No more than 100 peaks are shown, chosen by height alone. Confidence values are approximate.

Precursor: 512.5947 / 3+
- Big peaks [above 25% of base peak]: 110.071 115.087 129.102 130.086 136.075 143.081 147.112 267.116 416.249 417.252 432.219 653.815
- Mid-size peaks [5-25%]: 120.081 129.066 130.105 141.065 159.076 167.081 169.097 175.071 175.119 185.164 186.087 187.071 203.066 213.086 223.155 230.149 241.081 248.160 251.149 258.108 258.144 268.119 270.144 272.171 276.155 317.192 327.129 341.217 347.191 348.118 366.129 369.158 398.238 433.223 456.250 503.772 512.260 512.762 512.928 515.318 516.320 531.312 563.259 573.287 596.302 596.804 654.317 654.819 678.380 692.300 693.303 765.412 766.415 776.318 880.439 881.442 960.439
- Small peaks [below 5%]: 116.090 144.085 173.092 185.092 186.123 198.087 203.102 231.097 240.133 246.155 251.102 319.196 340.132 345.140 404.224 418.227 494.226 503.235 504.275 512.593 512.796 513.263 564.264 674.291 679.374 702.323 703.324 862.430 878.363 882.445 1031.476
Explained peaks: 147.11 = y1 +K | 276.16 = y2 +E | 347.19 = y3 +A | 418.23 = y4 +A | 531.31 = y5 +L | 596.30 = y10(2+) | 653.82 = y11(2+) +D | 230.15 = b2 +TK | 173.09 = b3(2+) +D | 503.24 = b8(2+) | 129.10 = y1-H2O | 130.09 = y1-NH3 | 258.14 = y2-H2O | 494.23 = b8-H2O(2+) | 512.59 = precursor(3+) | 136.08 = imm. Y | 130.11 = y1-H2O isotope | 512.93 = precursor(3+) isotope | 513.26 = precursor(3+) 2nd isotope | 596.80 = y10(2+) isotope | 654.32 = y11(2+) isotope | 654.82 = y11(2+) 2nd isotope
Call: TKDERYPDLAAEK (prob. 99%)
Modifications: none
Chemical formula: C66H106N18O24
Bond coverage: 7 of 12
Organism: Sparus aurata
Measured neutral mass: 1534.762 Da

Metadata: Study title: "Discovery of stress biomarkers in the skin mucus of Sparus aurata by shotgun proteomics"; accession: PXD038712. Sample source (organism): Sparus aurata. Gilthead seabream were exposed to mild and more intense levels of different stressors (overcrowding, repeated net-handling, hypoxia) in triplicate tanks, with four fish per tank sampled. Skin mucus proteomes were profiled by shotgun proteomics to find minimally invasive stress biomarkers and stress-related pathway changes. The sample: material: skin mucus; treatment: hypoxia. Digestion of the proteins employed trypsin. MS/MS acquired on Q Exactive.